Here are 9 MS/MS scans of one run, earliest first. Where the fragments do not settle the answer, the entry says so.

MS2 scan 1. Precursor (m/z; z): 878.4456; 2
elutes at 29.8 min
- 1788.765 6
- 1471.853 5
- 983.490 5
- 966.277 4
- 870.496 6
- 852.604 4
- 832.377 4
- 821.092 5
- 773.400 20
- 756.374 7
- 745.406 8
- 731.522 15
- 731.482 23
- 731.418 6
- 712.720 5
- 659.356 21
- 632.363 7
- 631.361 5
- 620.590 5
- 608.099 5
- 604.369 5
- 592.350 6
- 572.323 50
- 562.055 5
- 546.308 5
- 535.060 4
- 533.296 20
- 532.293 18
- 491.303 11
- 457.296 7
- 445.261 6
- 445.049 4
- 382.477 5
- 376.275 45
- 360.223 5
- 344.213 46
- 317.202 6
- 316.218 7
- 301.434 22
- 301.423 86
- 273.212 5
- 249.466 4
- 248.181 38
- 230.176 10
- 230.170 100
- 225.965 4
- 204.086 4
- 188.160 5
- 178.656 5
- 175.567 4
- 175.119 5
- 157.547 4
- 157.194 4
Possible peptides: unassigned

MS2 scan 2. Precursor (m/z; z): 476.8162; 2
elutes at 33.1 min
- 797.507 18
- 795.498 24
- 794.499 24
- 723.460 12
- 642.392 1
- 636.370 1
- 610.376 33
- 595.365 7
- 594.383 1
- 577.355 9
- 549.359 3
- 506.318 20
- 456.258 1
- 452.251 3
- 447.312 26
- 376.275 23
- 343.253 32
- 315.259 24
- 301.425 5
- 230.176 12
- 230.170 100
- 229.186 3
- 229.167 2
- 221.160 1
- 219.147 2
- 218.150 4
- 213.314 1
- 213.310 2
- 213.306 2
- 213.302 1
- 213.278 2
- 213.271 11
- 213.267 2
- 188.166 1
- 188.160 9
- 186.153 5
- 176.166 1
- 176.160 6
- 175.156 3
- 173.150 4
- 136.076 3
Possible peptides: unidentified

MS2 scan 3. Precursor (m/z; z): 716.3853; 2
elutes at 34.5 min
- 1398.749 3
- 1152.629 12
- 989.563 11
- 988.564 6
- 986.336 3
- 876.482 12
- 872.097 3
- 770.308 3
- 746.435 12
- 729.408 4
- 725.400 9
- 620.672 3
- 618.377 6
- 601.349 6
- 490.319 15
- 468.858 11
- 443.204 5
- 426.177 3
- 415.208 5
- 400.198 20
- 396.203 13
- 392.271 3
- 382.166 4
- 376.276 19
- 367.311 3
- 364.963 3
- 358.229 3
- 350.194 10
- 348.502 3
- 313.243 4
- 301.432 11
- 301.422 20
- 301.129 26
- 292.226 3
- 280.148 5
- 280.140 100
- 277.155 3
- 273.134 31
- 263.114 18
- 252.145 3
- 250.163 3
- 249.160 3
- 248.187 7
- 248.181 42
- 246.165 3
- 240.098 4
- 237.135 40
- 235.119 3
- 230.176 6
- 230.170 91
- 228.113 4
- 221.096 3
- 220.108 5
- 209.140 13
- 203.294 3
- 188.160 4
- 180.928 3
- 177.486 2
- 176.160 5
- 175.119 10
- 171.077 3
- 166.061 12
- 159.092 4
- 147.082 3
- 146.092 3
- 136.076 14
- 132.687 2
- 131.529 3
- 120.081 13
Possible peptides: no confident match

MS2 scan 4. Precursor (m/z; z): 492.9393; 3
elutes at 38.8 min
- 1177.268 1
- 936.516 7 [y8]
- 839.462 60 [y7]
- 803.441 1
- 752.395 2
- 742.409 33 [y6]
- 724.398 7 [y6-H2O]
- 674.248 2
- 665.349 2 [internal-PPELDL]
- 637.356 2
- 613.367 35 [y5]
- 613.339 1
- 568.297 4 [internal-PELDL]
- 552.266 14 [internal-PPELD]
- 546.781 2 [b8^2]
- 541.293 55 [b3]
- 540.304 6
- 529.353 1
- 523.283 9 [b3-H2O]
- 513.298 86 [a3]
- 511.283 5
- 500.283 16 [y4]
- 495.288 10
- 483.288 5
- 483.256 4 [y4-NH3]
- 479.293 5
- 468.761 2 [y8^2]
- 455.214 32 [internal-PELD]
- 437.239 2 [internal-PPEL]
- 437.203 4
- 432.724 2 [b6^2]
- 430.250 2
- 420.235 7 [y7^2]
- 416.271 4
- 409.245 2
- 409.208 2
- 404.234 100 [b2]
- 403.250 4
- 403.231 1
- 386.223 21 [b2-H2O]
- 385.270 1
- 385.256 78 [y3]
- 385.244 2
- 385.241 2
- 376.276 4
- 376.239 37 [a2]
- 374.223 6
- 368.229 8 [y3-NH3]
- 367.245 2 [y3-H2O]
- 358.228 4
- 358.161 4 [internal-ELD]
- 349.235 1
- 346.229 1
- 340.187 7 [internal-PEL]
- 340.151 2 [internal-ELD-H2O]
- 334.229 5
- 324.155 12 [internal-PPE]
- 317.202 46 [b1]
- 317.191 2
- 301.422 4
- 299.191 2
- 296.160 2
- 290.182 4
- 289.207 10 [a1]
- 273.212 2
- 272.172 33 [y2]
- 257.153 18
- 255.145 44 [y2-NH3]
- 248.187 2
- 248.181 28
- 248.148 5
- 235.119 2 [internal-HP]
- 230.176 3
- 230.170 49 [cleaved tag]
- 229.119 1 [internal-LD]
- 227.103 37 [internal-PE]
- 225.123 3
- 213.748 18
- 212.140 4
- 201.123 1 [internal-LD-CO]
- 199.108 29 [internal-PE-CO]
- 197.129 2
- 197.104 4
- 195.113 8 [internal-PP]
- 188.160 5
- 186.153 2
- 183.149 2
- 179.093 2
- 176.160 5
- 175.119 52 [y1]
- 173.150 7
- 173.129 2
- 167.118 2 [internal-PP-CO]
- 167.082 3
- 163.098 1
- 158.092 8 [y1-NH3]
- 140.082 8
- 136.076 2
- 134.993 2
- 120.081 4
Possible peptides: {"[TMT6plex]-SSHPPELDLPR": "confident"}
Mods: a TMT 6/10/11-plex tag on the N-terminus; Calculated mass: 1475.7935 Da

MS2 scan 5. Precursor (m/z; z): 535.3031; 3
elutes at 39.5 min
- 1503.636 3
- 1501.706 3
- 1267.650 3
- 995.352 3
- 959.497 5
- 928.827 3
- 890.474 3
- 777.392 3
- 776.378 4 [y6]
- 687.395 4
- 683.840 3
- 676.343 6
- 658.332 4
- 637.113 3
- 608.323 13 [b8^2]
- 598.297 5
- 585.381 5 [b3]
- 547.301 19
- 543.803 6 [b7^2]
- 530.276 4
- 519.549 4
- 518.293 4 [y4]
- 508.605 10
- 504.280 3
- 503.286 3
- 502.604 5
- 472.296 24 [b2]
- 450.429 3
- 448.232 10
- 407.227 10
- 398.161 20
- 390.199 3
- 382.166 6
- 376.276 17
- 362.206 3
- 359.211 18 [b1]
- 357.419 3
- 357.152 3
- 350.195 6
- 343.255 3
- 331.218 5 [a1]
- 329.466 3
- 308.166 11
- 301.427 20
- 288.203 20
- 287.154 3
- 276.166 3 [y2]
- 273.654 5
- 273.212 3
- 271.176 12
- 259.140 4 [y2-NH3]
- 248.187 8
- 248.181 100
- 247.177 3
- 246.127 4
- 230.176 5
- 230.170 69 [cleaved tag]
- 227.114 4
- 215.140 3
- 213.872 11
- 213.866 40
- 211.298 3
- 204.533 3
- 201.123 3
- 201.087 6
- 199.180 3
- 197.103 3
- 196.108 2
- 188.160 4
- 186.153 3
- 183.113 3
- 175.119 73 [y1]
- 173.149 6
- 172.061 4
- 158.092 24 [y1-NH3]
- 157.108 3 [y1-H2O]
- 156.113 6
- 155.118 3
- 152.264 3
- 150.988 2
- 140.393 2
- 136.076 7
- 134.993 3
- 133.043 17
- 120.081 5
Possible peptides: {"[TMT6plex]-ELLSREEELTR": "fairly confident"}
Mods: a TMT 6/10/11-plex tag on the N-terminus; Calculated mass: 1602.8780 Da

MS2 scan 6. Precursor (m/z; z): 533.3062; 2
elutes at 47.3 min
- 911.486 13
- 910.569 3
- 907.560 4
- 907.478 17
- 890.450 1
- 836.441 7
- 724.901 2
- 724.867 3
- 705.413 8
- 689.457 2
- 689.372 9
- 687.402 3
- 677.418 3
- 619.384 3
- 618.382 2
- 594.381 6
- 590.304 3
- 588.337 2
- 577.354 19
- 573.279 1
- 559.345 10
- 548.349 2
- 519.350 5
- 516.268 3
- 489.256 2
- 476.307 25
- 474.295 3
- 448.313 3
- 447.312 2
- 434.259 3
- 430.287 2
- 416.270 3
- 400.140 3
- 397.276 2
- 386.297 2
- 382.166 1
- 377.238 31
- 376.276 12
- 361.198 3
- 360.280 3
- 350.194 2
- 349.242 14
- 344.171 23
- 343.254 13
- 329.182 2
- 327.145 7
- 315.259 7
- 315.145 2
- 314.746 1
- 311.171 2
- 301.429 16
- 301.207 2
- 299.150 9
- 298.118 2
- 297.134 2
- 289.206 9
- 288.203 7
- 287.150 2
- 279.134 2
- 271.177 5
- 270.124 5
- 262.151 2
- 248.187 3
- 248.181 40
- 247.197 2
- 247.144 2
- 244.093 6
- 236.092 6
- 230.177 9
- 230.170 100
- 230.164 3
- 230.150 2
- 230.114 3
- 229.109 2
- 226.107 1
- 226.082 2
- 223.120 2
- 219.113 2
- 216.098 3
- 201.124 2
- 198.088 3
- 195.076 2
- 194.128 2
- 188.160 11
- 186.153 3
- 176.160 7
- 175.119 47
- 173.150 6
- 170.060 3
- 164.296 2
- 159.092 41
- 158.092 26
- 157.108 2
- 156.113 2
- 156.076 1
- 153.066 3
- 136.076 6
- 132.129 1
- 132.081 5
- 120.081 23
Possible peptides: not identified

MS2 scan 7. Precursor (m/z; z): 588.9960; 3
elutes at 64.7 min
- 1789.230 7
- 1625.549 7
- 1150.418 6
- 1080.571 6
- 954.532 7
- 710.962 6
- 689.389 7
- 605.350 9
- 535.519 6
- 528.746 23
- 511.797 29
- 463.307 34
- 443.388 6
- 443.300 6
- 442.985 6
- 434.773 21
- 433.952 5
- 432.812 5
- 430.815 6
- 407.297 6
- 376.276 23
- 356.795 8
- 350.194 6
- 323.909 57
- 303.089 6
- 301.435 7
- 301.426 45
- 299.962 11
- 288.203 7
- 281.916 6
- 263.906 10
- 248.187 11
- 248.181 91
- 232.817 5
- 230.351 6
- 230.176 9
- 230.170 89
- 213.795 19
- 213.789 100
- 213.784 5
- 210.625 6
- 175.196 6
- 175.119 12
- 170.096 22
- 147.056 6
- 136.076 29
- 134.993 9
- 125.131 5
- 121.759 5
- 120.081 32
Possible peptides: no confident match

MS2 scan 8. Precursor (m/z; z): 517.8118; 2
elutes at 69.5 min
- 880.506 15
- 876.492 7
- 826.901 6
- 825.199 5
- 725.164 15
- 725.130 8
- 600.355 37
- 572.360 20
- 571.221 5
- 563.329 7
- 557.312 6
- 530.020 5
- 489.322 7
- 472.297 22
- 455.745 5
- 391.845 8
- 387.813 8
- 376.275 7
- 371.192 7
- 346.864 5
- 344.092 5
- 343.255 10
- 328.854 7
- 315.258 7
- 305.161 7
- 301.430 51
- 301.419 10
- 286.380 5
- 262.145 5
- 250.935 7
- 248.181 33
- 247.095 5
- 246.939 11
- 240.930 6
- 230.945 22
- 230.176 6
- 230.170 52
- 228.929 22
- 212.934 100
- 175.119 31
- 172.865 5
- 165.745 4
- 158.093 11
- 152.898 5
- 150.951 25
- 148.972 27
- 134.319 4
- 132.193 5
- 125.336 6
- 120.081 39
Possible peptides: unknown

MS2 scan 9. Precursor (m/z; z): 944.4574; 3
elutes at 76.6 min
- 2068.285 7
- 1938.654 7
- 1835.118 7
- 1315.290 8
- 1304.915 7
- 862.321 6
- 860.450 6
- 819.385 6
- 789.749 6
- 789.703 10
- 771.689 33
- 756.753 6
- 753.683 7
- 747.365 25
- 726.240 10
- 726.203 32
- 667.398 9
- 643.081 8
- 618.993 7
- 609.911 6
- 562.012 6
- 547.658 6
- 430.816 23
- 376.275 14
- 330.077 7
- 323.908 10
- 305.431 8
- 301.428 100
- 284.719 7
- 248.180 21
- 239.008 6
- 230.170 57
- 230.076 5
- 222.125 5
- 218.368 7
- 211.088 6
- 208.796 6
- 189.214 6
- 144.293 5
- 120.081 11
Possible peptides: unknown

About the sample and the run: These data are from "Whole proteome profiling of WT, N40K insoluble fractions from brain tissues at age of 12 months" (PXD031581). The analysed material came from Mus musculus. Hippocampus extracted with RIPA; insoluble pellet in 8 M urea/2% SDS, in-gel digestion, TMT labeling, basic pH RP-HPLC into 80 fractions, 2.5 h C18 nanoLC gradient, Q Exactive HF data-dependent MS/MS. Sample conditions: run type: fraction series; material: hippocampus; time: 12 months of age; extract: RIPA-insoluble fraction (8 M urea, 2% SDS); tmt mix: wild type and N40K transgenic; fraction: 29. Digested with trypsin. The fragmentation method was HCD, and the measurements were made on Q Exactive HF.